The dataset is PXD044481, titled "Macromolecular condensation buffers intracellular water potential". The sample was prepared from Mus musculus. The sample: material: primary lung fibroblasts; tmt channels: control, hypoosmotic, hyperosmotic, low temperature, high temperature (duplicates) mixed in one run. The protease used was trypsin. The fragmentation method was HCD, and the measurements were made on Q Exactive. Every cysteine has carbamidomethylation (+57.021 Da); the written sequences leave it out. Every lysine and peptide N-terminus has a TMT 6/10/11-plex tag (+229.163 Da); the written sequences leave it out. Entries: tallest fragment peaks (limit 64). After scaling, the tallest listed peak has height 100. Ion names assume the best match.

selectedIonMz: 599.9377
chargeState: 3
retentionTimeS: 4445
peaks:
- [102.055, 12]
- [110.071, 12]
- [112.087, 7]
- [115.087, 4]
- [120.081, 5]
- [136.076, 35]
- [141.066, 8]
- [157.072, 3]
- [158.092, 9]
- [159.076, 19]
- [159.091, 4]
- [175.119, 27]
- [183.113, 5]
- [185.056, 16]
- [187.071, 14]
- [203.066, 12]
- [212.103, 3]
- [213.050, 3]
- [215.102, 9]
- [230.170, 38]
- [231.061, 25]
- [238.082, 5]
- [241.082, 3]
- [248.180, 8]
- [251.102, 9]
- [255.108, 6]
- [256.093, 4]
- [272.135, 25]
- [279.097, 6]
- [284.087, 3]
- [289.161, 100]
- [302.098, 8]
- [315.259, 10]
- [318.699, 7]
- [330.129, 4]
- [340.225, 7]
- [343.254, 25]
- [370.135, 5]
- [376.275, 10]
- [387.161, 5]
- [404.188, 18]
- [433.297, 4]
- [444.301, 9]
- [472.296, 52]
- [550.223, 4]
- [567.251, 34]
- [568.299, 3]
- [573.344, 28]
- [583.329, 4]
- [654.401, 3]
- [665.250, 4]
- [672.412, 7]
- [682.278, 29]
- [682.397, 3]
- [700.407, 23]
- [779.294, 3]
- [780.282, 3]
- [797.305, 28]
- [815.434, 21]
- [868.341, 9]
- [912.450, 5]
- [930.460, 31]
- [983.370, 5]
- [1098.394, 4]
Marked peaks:
102.055 → immonium E
112.087 → immonium R-NH3
136.076 → immonium Y
158.092 → y1-NH3
159.076 → internal DA-CO
175.119 → y1
187.071 → internal DA
203.066 → internal DD-CO
215.102 → internal VD
230.170 → tag ion
231.061 → internal DD
251.102 → internal DY-CO
272.135 → y2-NH3
279.097 → internal DY
289.161 → y2
302.098 → internal DDA
315.259 → a1
330.129 → internal VDD
343.254 → b1
387.161 → y3-NH3
404.188 → y3
444.301 → a2
472.296 → b2
550.223 → y4-NH3
567.251 → y4
573.344 → a3
583.329 → b3-H2O
665.250 → y5-NH3
672.412 → a4
682.278 → y5
682.397 → b4-H2O
700.407 → b4
779.294 → y6-H2O
780.282 → y6-NH3
797.305 → y6
815.434 → b5
868.341 → y7
912.450 → b6-H2O
930.460 → b6
983.370 → y8
1098.394 → y9
Match: LEEVDDADDYDNR (0.99)
Modifications: only the fixed ones
Calculated mass: 1796.7904 Da
Precursor mass error: +0.5 ppm
Intensity explained: 84%
Backbone bonds with an ion: 11 of 12
Protein: Calpain-1 catalytic subunit (Capn1, O35350)
Residues: 401-413
Taxon: Mus musculus
Observed mass: 1796.791 Da
Order not shown by the fragments: E3-V4